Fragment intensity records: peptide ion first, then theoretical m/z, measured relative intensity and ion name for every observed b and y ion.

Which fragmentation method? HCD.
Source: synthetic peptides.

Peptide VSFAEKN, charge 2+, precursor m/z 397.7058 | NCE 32
133.061 : 11% = y1
187.108 : 40% = b2
261.156 : 100% = y2
390.198 : 29% = y3
461.235 : 70% = y4
608.304 : 42% = y5
695.336 : 39% = y6

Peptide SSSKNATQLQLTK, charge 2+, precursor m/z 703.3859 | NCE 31
147.113 : 26% = y1
175.071 : 12% = b2
248.160 : 49% = y2
361.245 : 26% = y3
390.198 : 9% = b4
459.238 : 6% = b9++
489.303 : 22% = y4
504.241 : 16% = b5
523.267 : 9% = b10++
572.838 : 31% = y10++
575.278 : 9% = b6
602.387 : 21% = y5
616.354 : 23% = y11++
659.870 : 13% = y12++
676.326 : 6% = b7
730.446 : 17% = y6
804.385 : 10% = b8
831.493 : 33% = y7
902.531 : 56% = y8
917.469 : 7% = b9
1016.573 : 100% = y9
1045.527 : 14% = b10
1158.611 : 5% = b11
1231.700 : 7% = y11

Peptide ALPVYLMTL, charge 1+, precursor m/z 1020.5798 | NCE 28
185.128 : 5% = b2
233.150 : 8% = y2
282.181 : 24% = b3
364.190 : 6% = y3
381.250 : 31% = b4
544.313 : 100% = b5
640.337 : 10% = y5
657.397 : 87% = b6
788.438 : 23% = b7
836.459 : 44% = y7
889.485 : 17% = b8

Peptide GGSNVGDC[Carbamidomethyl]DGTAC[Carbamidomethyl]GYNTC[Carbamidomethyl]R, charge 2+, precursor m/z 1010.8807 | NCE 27
175.119 : 9% = y1
202.082 : 7% = b3
316.125 : 14% = b4
335.150 : 13% = y2
415.194 : 36% = b5
436.197 : 18% = y3
472.215 : 7% = b6
550.240 : 35% = y4
587.242 : 10% = b7
713.304 : 10% = y5
717.763 : 2% = y12++
747.273 : 2% = b8
770.325 : 47% = y6
803.788 : 9% = y14++
853.322 : 21% = y15++
862.300 : 9% = b9
910.343 : 7% = y16++
919.321 : 2% = b10
930.356 : 53% = y7
953.859 : 3% = y17++
1001.393 : 51% = y8
1020.369 : 5% = b11
1091.406 : 6% = b12
1102.440 : 14% = y9
1159.462 : 47% = y10
1251.437 : 3% = b13
1274.489 : 26% = y11
1434.520 : 35% = y12
1471.521 : 3% = b15
1549.546 : 23% = y13
1606.568 : 100% = y14
1705.636 : 8% = y15

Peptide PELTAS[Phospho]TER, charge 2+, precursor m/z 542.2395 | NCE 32
175.119 : 16% = y1
227.103 : 100% = b2
304.162 : 3% = y2
340.187 : 22% = b3
372.650 : 2% = y6++
405.209 : 9% = y3
441.234 : 5% = b4
572.208 : 3% = y4
643.245 : 3% = y5
744.292 : 10% = y6
857.376 : 17% = y7
986.419 : 7% = y8